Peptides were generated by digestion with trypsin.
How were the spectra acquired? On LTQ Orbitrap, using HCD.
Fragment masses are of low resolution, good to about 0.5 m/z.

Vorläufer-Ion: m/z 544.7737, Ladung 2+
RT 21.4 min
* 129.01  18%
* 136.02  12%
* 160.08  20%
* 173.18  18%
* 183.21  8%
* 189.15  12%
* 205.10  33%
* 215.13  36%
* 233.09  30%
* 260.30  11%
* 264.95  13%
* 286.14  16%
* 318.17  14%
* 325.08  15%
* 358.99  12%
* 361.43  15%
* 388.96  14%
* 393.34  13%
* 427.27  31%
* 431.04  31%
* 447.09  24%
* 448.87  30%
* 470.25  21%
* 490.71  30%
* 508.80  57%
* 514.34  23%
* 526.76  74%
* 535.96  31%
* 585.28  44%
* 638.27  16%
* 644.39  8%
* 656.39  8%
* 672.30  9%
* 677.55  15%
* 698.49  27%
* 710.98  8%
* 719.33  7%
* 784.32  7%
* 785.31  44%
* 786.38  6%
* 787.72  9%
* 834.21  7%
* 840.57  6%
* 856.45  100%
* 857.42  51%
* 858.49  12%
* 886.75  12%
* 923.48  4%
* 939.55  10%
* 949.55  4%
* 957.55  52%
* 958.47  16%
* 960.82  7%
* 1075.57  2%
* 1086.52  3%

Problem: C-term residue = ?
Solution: Residue: lysine (K).

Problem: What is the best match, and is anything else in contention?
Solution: MTASLATHEK, 0.99

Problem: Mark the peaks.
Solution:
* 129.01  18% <y1-H2O>
* 136.02  12% <?>
* 160.08  20% <?>
* 173.18  18% <?>
* 183.21  8% <?>
* 189.15  12% <?>
* 205.10  33% <a2>
* 215.13  36% <b2-H2O>
* 233.09  30% <b2>
* 260.30  11% <?>
* 264.95  13% <?>
* 286.14  16% <b3-H2O>
* 318.17  14% <?>
* 325.08  15% <?>
* 358.99  12% <?>
* 361.43  15% <?>
* 388.96  14% <?>
* 393.34  13% <y7^2>
* 427.27  31% <?>
* 431.04  31% <?>
* 447.09  24% <?>
* 448.87  30% <?>
* 470.25  21% <?>
* 490.71  30% <?>
* 508.80  57% <?>
* 514.34  23% <y4>
* 526.76  74% <?>
* 535.96  31% <prec-H2O^2>
* 585.28  44% <y5>
* 638.27  16% <?>
* 644.39  8% <?>
* 656.39  8% <?>
* 672.30  9% <?>
* 677.55  15% <?>
* 698.49  27% <y6>
* 710.98  8% <?>
* 719.33  7% <?>
* 784.32  7% <?>
* 785.31  44% <y7>
* 786.38  6% <y7 iso1>
* 787.72  9% <?>
* 834.21  7% <?>
* 840.57  6% <?>
* 856.45  100% <y8>
* 857.42  51% <y8 iso1>
* 858.49  12% <?>
* 886.75  12% <?>
* 923.48  4% <?>
* 939.55  10% <y9-H2O>
* 949.55  4% <?>
* 957.55  52% <y9>
* 958.47  16% <y9 iso1>
* 960.82  7% <?>
* 1075.57  2% <?>
* 1086.52  3% <?>